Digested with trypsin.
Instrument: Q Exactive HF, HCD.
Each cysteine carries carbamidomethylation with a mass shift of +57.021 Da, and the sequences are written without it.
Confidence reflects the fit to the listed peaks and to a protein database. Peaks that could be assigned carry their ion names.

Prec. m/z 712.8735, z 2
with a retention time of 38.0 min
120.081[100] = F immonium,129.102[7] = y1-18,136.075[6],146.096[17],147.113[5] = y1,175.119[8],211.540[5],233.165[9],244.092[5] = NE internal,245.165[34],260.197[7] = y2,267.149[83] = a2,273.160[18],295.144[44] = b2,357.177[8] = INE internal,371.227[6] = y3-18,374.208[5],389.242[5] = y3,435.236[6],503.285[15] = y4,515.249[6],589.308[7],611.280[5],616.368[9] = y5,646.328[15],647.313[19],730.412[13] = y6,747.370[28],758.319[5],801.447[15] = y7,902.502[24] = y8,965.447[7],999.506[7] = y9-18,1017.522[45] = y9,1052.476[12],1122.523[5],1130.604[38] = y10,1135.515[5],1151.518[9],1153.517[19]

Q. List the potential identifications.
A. FFIDTANINEIK, very strong, 99%

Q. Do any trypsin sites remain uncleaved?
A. None were missed.

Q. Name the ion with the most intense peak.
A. m/z 120.081 corresponds to F immonium, i.e. the immonium ion of phenylalanine.

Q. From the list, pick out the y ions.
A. y1, y2, y3, y4, y5, y6, y7, y8, y9 and y10.

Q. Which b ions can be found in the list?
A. b2.